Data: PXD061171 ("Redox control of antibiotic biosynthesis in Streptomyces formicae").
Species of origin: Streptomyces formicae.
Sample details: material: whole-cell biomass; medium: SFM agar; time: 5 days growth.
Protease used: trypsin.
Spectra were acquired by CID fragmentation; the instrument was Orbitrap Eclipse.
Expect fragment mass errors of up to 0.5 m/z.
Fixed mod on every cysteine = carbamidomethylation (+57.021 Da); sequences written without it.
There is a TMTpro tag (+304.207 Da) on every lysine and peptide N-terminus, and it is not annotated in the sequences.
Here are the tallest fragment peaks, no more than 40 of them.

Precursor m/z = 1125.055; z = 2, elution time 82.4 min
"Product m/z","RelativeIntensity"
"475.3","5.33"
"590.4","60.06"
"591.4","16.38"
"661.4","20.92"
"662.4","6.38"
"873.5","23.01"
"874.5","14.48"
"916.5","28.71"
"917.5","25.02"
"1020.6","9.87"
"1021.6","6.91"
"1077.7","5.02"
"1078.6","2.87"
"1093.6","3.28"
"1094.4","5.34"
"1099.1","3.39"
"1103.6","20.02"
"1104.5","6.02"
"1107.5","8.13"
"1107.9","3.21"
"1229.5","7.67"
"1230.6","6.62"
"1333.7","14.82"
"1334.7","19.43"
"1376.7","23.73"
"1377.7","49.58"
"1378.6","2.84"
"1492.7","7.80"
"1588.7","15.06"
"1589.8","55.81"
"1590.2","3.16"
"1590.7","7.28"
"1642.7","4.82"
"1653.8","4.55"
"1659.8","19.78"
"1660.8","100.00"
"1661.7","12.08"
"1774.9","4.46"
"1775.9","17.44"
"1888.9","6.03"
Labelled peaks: 475.3 is b2, 590.4 is b3, 591.4 is b3 iso1, 661.4 is b4, 662.4 is b4 iso1, 873.5 is b6, 874.5 is b6 iso1, 916.5 is y8, 1020.6 is b7, 1021.6 is b7 iso1, 1093.6 is a8, 1103.6 is b8-H2O, 1229.5 is y11, 1230.6 is y11 iso1, 1333.7 is b10, 1376.7 is y12, 1588.7 is y14, 1642.7 is y15-NH3, 1659.8 is y15, 1774.9 is y16
Shortlist: {"GIDAPDFTPDTFATSYAR": "90%"}
Modified residues: only the fixed ones
Theoretical neutral mass: 2248.0973 Da
Source protein: Zinc carboxypeptidase (KY5_1872c, A0A291Q522)
Location: 452-469
Neutral mass: 2248.095 Da
Peptide ends: one end was not made by the enzyme